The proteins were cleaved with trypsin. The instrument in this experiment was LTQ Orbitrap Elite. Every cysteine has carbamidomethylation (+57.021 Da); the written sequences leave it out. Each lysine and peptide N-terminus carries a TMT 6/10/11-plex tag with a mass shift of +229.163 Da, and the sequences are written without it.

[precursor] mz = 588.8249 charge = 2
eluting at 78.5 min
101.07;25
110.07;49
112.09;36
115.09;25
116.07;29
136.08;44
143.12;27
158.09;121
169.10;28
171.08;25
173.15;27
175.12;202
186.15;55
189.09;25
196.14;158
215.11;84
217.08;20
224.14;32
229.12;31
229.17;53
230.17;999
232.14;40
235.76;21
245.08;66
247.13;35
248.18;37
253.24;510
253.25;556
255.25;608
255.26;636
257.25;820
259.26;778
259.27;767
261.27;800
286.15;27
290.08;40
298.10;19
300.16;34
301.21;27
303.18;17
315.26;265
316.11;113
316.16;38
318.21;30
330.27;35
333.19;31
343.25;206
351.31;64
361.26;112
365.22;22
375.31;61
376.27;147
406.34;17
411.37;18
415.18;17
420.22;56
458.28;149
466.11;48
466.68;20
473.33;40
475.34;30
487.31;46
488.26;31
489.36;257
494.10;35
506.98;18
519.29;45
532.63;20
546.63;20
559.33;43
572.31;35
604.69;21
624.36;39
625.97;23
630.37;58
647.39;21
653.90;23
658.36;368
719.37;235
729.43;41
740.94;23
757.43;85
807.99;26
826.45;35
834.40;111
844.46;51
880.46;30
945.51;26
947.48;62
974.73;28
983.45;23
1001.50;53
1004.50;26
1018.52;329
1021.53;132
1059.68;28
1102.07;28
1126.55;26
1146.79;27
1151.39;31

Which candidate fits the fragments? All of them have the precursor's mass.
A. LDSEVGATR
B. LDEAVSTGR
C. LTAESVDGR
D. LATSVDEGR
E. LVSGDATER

Candidate B, LDEAVSTGR. The b and y ion matches total 5 for A, 13 for B, 5 for C, 5 for D and 3 for E.

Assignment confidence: 0.99
Annotated peaks: 112.09: imm R-NH3, 158.09: y1-NH3, 175.12: y1, 215.11: y2-NH3, 230.17: whole tag, 232.14: y2, 315.26: a1, 316.16: y3-NH3, 333.19: y3, 343.25: b1, 420.22: y4, 458.28: b2, 519.29: y5, 559.33: a3, 572.31: y6-H2O, 630.37: a4, 658.36: b4, 719.37: y7, 729.43: a5, 757.43: b5, 826.45: b6-H2O, 834.40: y8, 844.46: b6, 945.51: b7